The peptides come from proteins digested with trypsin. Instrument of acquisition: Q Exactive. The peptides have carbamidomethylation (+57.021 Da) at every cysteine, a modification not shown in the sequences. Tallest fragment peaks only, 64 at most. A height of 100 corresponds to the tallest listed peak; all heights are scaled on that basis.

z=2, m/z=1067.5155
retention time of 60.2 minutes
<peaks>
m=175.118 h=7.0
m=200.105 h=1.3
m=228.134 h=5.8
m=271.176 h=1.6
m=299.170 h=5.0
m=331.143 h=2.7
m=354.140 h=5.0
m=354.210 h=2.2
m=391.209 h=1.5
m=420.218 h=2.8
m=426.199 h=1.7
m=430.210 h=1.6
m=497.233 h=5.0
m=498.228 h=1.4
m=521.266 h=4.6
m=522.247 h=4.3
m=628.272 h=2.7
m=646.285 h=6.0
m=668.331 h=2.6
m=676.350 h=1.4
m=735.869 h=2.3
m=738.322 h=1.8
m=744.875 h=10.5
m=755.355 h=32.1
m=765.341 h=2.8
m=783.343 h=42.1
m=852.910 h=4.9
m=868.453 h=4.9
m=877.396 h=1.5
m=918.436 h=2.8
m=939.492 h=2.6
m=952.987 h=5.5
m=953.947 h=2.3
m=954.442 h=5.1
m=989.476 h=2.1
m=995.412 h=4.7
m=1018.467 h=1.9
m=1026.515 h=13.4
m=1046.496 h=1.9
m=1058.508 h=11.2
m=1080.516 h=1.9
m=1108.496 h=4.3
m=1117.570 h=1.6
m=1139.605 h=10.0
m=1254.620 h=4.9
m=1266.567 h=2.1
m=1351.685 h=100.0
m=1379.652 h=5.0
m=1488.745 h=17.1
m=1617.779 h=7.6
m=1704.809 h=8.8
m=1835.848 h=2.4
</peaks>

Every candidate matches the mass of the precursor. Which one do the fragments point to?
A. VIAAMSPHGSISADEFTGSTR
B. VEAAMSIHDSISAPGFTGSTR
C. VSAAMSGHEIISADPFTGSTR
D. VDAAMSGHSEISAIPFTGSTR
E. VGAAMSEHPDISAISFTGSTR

Pick E, VGAAMSEHPDISAISFTGSTR.

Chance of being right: 0.99
Ions assigned: [(175.118, "y1"), (228.134, "b3"), (271.176, "a4"), (299.170, "b4"), (331.143, "GAAM internal"), (354.140, "SEH internal"), (420.218, "y4"), (430.210, "b5"), (521.266, "y5"), (628.272, "b7-H2O"), (646.285, "b7"), (668.331, "y6"), (676.350, "y13(2+)"), (735.869, "y14-H2O(2+)"), (744.875, "y14(2+)"), (755.355, "y7"), (765.341, "b8-H2O"), (783.343, "b8"), (852.910, "y16(2+)"), (868.453, "y8"), (918.436, "y17(2+)"), (939.492, "y9"), (953.947, "y18(2+)"), (954.442, "y18(2+) 13C"), (989.476, "y19(2+)"), (995.412, "b10"), (1026.515, "y10"), (1058.508, "p-H2O(2+)"), (1080.516, "a11"), (1108.496, "b11"), (1139.605, "y11"), (1254.620, "y12"), (1266.567, "b13"), (1351.685, "y13"), (1379.652, "b14"), (1488.745, "y14"), (1617.779, "y15"), (1704.809, "y16"), (1835.848, "y17")]